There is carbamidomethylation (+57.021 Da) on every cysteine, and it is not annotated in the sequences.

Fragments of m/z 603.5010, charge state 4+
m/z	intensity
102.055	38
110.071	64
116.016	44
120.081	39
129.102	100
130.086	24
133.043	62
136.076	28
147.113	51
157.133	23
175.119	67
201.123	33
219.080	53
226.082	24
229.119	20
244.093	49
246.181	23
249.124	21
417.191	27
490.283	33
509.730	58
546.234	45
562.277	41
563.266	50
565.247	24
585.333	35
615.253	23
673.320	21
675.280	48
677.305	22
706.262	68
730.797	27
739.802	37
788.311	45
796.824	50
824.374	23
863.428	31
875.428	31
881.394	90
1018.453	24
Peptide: KAGCECLNESDEHGFDNCLR
Probability correct: 99%
Lower-ranked matches: nothing close
PTMs: only the fixed ones; Formula: C95H147N31O37S3; Error: +0.5 ppm; Intensity explained: 60%; Observed mass: 2409.975 Da
Peak identities:
102.055	38	imm E
110.071	64	imm H
116.016	44	?
120.081	39	b3-H2O 2+
129.102	100	?
130.086	24	?
133.043	62	imm C(cam)
136.076	28	?
147.113	51	?
157.133	23	?
175.119	67	y1
201.123	33	?
219.080	53	?
226.082	24	int NE-H2O
229.119	20	?
244.093	49	int NE
246.181	23	?
249.124	21	?
417.191	27	b4
490.283	33	?
509.730	58	y8 2+
546.234	45	b5
562.277	41	y4
563.266	50	?
565.247	24	y9-H2O 2+
585.333	35	?
615.253	23	?
673.320	21	?
675.280	48	y11 2+
677.305	22	y5
706.262	68	b6
730.797	27	y12-H2O 2+
739.802	37	y12 2+
788.311	45	y13-NH3 2+
796.824	50	y13 2+
824.374	23	y6
863.428	31	?
875.428	31	?
881.394	90	y7
1018.453	24	y8

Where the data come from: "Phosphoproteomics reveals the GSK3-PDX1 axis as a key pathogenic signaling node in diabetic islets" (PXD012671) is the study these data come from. The study's record names Homo sapiens and Mus musculus. Sample details: material: pancreatic islets. Proteins were subjected to digestion with trypsin. Acquired on Q Exactive with HCD.